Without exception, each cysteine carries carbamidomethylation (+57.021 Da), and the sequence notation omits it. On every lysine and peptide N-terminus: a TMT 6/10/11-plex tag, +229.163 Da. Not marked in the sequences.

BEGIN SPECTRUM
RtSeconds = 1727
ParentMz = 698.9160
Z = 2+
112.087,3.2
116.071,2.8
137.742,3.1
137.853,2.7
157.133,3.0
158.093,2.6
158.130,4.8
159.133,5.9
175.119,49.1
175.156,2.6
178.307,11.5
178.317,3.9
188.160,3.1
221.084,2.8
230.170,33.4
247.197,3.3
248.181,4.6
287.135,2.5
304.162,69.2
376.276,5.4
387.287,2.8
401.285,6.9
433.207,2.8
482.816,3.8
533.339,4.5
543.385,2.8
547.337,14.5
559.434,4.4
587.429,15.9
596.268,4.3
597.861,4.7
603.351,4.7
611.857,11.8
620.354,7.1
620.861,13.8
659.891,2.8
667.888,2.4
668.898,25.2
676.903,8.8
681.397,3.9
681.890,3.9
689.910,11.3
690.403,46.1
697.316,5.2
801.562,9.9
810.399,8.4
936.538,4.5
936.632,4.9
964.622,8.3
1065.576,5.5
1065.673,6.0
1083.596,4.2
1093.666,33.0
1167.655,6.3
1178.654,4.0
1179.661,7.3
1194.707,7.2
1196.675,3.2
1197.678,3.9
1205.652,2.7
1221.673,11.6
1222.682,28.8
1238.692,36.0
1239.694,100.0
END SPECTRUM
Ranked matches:
1. KLTYEER 0.99
Molecular formula: C57[13C]8H107N13[15N]2O18
Precursor mass error: +3.4 ppm
Precursor neutral mass: 1395.817 Da
Residues whose order the peaks leave open: none
Fragment ions:
112.087 imm(R-NH3)
158.093 y1-NH3
175.119 y1
230.170 cleaved tag
287.135 y2-NH3
304.162 y2
433.207 y3
482.816 b4^2
547.337 b5^2
559.434 a1
587.429 b1
596.268 y4
603.351 b6-NH3^2
611.857 b6^2
689.910 precursor-H2O^2
690.403 precursor-NH3^2
697.316 y5
801.562 b3
810.399 y6
936.632 a4
964.622 b4
1065.673 a5
1093.666 b5

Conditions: Origin (species): Arabidopsis thaliana. Sample conditions: strain: Col-4; material: seedlings; genotype: wild type; medium: half-strength Murashige and Skoog, 1% sucrose, agar; fraction: 5. The proteins had been digested by trypsin. Precursors were fragmented using HCD; instrument: Orbitrap Fusion Lumos.